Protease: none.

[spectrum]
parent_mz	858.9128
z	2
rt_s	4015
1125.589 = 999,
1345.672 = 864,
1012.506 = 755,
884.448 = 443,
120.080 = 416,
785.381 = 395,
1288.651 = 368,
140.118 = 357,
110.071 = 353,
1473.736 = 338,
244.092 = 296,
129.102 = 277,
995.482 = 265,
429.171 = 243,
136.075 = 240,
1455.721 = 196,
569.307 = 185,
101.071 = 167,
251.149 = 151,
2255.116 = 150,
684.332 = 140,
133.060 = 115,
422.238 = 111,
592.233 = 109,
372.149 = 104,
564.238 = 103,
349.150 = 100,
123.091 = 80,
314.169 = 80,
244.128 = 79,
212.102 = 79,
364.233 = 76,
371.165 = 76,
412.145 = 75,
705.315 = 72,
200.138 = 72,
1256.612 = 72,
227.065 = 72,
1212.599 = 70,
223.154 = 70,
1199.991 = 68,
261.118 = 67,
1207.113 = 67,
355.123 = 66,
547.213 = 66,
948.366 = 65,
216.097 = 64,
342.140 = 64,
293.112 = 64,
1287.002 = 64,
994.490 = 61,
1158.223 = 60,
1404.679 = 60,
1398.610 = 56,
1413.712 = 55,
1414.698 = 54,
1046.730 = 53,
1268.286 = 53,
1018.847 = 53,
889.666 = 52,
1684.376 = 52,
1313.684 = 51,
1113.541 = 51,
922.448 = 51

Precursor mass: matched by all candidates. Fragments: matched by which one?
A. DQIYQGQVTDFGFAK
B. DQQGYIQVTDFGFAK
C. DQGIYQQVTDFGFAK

B - DQQGYIQVTDFGFAK. b and y ions matched to peaks: 9 for A, 15 for B and 9 for C.

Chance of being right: 99%
Fragment matches:
mz,ion
101.071,imm Q
120.080,imm F
129.102,y1-H2O
136.075,imm Y
200.138,y2-H2O
216.097,a2
227.065,b2-NH3
244.092,b2
349.150,int. QGY
355.123,b3-NH3
372.149,b3
412.145,b4-NH3
422.238,y4
429.171,b4
564.238,a5
569.307,y5
592.233,b5
684.332,y6
705.315,b6
785.381,y7
884.448,y8
994.490,y9-H2O
995.482,y9-NH3
1012.506,y9
1125.589,y10
1288.651,y11
1345.672,y12
1455.721,y13-H2O
1473.736,y13